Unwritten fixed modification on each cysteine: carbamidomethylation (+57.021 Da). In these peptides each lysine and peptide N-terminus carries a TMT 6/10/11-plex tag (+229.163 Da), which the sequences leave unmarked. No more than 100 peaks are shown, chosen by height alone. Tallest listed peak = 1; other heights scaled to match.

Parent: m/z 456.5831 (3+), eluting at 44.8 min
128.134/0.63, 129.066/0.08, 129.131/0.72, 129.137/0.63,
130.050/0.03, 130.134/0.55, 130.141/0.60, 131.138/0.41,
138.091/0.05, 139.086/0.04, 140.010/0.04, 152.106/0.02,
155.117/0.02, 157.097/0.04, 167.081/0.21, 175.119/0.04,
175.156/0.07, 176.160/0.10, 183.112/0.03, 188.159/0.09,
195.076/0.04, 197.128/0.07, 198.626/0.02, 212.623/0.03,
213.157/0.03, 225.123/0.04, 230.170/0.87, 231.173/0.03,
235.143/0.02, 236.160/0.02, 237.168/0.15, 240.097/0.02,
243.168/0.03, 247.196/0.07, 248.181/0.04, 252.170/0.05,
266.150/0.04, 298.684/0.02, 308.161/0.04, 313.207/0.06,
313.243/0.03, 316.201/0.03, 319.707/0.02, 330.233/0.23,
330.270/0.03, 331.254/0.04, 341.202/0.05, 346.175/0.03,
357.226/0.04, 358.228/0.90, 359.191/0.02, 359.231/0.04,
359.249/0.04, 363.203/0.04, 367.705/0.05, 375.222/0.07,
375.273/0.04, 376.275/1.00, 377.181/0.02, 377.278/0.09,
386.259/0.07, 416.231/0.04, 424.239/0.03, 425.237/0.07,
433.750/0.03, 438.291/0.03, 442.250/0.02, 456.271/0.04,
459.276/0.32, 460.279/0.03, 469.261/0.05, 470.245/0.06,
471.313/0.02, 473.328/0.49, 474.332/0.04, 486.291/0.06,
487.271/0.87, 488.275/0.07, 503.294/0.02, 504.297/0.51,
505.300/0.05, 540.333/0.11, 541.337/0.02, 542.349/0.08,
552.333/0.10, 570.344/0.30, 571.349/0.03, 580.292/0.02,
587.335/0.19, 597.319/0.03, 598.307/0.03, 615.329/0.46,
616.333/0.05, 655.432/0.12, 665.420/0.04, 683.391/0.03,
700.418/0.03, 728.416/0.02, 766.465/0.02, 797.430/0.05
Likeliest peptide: QEQLS[+79.9663]PK - 0.99
Monoisotopic mass: 1366.7263 Da
Explained intensity: 73%
Species: Homo sapiens
Observed mass: 1366.727 Da
Residues whose order the peaks leave open: none
Ion assignments: [(376.275, "y1"), (473.328, "y2"), (237.168, "y2 2+"), (358.228, "b1"), (487.271, "b2"), (615.329, "b3"), (728.416, "b4"), (359.249, "y1-NH3"), (542.349, "y3-H3PO4"), (655.432, "y4-H3PO4"), (469.261, "b2-H2O"), (470.245, "b2-NH3"), (597.319, "b3-H2O"), (598.307, "b3-NH3"), (797.430, "b5-H3PO4"), (330.233, "a1"), (459.276, "a2"), (587.335, "a3"), (700.418, "a4"), (230.170, "cleaved tag"), (128.134, "reporter"), (129.131, "reporter"), (129.137, "reporter"), (130.134, "reporter"), (130.141, "reporter"), (131.138, "reporter"), (231.173, "cleaved tag isotope"), (359.231, "b1 isotope"), (377.278, "y1 isotope"), (460.279, "a2 isotope"), (474.332, "y2 isotope"), (488.275, "b2 isotope"), (616.333, "b3 isotope")]

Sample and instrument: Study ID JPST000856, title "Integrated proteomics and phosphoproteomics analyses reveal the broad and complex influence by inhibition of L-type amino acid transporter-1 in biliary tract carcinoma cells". Sample source (organism): Homo sapiens. Sample conditions: strain: KKU-100; material: biliary tract cancer cells; extract: IMAC phosphopeptide enrichment. Enzymatic digestion was performed using trypsin. Tandem mass spectra were obtained on Q Exactive.